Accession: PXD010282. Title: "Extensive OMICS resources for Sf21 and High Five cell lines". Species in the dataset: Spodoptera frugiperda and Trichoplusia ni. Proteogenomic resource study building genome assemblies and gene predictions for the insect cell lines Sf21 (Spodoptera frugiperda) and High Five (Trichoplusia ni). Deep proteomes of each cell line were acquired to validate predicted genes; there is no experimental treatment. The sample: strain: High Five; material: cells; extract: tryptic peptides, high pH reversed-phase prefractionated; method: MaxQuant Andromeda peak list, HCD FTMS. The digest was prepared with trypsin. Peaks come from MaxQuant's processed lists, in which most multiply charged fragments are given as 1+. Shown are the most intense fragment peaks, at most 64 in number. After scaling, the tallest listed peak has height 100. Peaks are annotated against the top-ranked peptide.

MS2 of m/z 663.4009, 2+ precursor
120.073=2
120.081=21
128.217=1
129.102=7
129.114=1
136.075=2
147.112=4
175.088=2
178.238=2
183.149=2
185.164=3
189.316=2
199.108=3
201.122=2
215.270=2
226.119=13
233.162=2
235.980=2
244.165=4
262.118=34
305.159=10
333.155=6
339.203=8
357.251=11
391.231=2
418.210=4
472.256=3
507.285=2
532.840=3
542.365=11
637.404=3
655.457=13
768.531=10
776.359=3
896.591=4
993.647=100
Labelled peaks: 147.11 is y1 | 357.25 is y3 | 542.37 is y5 | 655.46 is y6 | 768.53 is y7 | 896.59 is y8 | 993.65 is y9 | 532.84 is y10++ | 262.12 is b3 | 333.16 is b4 | 129.10 is y1-H2O | 305.16 is a4 | 226.12 is internal-PQ | 339.20 is internal-PQI | 637.40 is internal-PQIIGK | 120.08 is imm F
Proposed peptide: GGFAPQIIGKPIK
How sure: 0.99
Formula: C63H104N16O15; Calculated monoisotopic mass: 1324.7867 Da; Bonds covered: 8 of 12; Source protein: Zinc finger protein Xfin-like (LOC113504581, A0A7E5WRG6); Measured neutral mass: 1324.787 Da